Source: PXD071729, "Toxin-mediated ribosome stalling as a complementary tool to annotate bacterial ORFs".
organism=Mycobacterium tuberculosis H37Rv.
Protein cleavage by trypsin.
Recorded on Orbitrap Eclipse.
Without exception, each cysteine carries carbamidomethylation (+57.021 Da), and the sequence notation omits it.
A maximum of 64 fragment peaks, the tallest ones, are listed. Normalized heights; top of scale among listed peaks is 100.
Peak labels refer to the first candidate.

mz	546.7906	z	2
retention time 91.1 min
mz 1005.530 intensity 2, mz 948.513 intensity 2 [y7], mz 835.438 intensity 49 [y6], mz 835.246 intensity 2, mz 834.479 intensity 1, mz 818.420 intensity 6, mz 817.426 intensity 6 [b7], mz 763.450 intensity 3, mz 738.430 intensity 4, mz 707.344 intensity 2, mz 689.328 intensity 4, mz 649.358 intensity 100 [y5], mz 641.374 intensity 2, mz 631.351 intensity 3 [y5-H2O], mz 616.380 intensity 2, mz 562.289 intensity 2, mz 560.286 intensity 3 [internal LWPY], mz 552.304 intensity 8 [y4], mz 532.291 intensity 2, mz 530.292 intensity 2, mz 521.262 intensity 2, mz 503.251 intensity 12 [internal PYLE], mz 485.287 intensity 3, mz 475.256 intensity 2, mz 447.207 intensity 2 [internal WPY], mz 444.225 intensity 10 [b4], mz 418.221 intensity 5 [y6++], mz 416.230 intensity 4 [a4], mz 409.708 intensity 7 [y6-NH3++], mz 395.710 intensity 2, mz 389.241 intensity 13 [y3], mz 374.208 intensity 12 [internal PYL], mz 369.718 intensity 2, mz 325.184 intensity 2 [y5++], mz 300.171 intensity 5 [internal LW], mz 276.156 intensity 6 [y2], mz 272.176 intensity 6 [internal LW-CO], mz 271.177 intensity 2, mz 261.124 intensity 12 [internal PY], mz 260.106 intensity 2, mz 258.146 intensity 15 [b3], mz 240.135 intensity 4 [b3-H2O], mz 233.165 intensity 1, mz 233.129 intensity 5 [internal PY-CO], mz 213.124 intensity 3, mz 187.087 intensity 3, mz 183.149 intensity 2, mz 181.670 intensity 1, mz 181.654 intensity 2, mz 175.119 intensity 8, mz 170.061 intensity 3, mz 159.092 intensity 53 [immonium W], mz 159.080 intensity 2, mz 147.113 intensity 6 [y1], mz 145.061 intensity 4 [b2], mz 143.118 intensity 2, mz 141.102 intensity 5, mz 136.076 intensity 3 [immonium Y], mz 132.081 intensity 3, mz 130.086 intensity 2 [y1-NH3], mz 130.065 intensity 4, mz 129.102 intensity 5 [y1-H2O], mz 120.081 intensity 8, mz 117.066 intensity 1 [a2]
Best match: SGLWPYLEK
Certainty: 0.99
Close rivals: none close
Modified residues: none
Calculated monoisotopic mass: 1091.5651 Da
Precursor mass error: +1.4 ppm
Backbone bonds with an ion: 7 of 8
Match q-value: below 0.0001
Protein: Aconitate hydratase A (acn, O53166)
Location: 527-535
Species: Mycobacterium tuberculosis